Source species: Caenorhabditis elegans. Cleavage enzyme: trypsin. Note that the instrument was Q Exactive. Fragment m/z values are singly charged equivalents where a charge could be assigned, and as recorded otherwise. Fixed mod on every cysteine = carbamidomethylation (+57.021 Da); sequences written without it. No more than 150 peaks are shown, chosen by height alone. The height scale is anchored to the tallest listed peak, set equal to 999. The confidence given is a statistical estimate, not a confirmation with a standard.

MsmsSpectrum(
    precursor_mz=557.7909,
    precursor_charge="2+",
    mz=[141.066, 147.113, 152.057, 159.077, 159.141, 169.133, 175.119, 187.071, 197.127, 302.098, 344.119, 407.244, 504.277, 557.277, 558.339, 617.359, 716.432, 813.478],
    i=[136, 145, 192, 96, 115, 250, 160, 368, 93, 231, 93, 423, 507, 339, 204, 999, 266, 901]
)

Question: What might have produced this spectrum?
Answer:
- ADDPVLESLR (prob. 99%)

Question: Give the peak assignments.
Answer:
| m/z | ion |
|---|---|
| 175.119 | y1 |
| 504.277 | y4 |
| 617.359 | y5 |
| 716.432 | y6 |
| 813.478 | y7 |
| 407.244 | y7++ |
| 187.071 | b2 |
| 302.098 | b3 |
| 159.077 | a2 |
| 169.133 | internal-PV-CO |
| 197.127 | internal-PV |

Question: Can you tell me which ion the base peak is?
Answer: Peak at m/z 617.359, assigned y5: the last 5 residues (LESLR), charge 1+.

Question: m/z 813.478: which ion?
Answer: It is y7 at m/z 813.478: the last 7 residues (PVLESLR), charge 1+.

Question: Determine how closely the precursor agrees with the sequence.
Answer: The calculated m/z is 557.7906, so the error is +0.6 ppm.